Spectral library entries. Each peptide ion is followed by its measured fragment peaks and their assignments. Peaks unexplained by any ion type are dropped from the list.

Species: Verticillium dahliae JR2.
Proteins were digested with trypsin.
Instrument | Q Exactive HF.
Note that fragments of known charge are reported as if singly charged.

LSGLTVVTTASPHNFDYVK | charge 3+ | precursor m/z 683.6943
147.112/15 "y1"
173.129/98 "a2"
183.112/19 "b2-H2O"
201.124/87 "b2"
240.134/100 "b3-H2O"
246.181/14 "y2"
258.145/50 "b3"
409.241/12 "y3"
785.383/19 "y6"
1019.489/98 "y8"
1106.531/43 "y9"
1177.555/20 "y10"
1278.593/38 "y11"
1379.660/52 "y12"
ID confidence: almost certain, 99%

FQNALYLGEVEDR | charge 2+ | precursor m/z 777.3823
120.081/61 "immonium F"
136.076/7 "immonium Y"
158.092/6 "y1-NH3"
175.119/27 "y1"
186.089/7 "NA internal"
243.109/7 "QN internal"
259.107/16 "b2-NH3"
273.118/2 "y2-NH3"
276.134/46 "b2"
290.147/12 "y2"
299.172/11 "NAL internal"
314.145/9 "QNA internal"
373.150/6 "b3-NH3"
390.178/20 "b3"
419.189/3 "y3"
433.223/2 "a4"
444.186/5 "b4-NH3"
461.217/17 "b4"
518.256/14 "y4"
557.271/3 "b5-NH3"
647.304/5 "y5"
704.322/64 "y6"
720.333/2 "b6-NH3"
817.405/53 "y7"
980.467/100 "y8"
1093.552/64 "y9"
1164.593/34 "y10"
1261.599/9 "y11-NH3"
1389.662/3 "y12-NH3"
ID confidence: almost certain, 99%

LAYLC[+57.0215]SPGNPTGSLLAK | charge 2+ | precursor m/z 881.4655
129.102/3 "y1-H2O"
130.087/2 "y1-NH3"
133.043/7 "immonium C(cam)"
136.076/81 "immonium Y"
147.113/6 "y1"
157.134/7 "a2"
185.128/21 "b2"
218.150/9 "y2"
235.108/9 "AY internal"
246.127/3 "LC[+57.0215]-CO internal"
248.071/2 "C[+57.0215]S internal"
249.160/16 "YL-CO internal"
269.124/9 "PGN internal"
274.122/7 "LC[+57.0215] internal"
277.155/8 "YL internal"
331.233/6 "y3"
348.192/73 "b3"
356.155/3 "SPGN internal"
361.154/3 "LC[+57.0215]S internal"
433.280/8 "a4"
437.185/8 "YLC[+57.0215] internal"
444.317/3 "y4"
456.246/3 "PTGSL internal"
461.277/10 "b4"
527.800/2 "y11++"
531.350/3 "y5"
569.326/3 "PTGSLL internal"
588.373/9 "y6"
768.461/2 "y8-H2O"
786.473/67 "y8"
900.513/4 "y9"
957.541/9 "y10"
1036.582/2 "y11-H2O"
1054.589/100 "y11"
1141.620/60 "y12"
1283.622/3 "y13-H2O"
1284.637/6 "y13-NH3"
1301.646/59 "y13"
1414.747/11 "y14"
ID confidence: almost certain, 99%